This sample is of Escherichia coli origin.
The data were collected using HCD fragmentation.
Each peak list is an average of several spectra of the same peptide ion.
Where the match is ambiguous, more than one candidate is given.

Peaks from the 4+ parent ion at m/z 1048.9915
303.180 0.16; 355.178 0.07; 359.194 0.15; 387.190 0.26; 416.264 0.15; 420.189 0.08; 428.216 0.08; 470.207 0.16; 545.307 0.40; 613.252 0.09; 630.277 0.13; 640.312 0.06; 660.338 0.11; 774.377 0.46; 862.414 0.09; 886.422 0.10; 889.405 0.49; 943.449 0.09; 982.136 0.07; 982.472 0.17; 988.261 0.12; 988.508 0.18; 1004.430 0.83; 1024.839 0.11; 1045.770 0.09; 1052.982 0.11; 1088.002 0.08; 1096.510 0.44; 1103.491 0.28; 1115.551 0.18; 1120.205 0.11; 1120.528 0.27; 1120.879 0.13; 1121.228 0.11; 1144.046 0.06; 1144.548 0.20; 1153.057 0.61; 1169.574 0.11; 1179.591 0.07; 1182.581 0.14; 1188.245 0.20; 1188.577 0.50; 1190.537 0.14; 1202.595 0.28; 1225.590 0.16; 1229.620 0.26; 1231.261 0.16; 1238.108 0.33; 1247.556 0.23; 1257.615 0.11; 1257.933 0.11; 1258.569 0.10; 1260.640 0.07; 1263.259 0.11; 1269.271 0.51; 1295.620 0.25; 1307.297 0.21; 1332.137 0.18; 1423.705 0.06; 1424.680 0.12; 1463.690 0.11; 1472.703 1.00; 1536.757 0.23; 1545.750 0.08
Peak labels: 303.180 (y2 +QR), 416.264 (y3 +I), 545.307 (y4 +E), 660.338 (y5 +D), 774.377 (y6 +N), 889.405 (y7 +D), 1004.430 (y8 +D), 1103.491 (y9 +V), 1190.537 (y10 +S), 1247.556 (y11 +G), 1052.982 (y19^2), 1096.510 (y20^2 +S), 1153.057 (y21^2 +I), 1202.595 (y22^2 +V), 1238.108 (y23^2 +A), 1295.620 (y24^2 +D), 1472.703 (y27^2 +PWA), 982.136 (y27^3), 1536.757 (y28^2 +K), 1024.839 (y28^3), 1120.528 (y31^3 +N(+0.98)TA), 1169.574 (y32^3 +F), 1188.577 (y33^3 +G), 1307.297 (y36^3 +INE), 387.190 (b4), 630.277 (b6 +NE), 1545.750 (b30^2), 1088.002 (y20-17^2), 1144.046 (y21-18^2), 1144.548 (y21-17^2), 1463.690 (y27-18^2), 613.252 (b6-17), 359.194 (a4), 355.178 (PWA internal), 428.216 (AINE internal), 470.207 (PWAD internal), 640.312 (PWADAV internal), 982.472 (y27^3+i), 1120.879 (y31^3+i), 1121.228 (y31^3+2i)
Candidates, best first:
1) DSAINEGFN(+0.98)TAKPWADAVISNRPFAGNTGSVDDNDEIQR, 90%
2) DSAIN(+0.98)EGFNTAKPWADAVISNRPFAGNTGSVDDNDEIQR, 5%
The site of the modification is ambiguous.
Modifications: deamidation on N9; Theoretical neutral mass: 4191.9370 Da; Intensity explained: 74%; Backbone bonds with an ion: 23 of 38; From protein: Putative acyl-CoA thioester hydrolase YbhC (ybhC, P46130); Residues: 361-399; Organism: Escherichia coli; Residues the ladder does not order: D1-A3, N5-E6, N9-A11, P13-A15, N21-T28, Q38-R39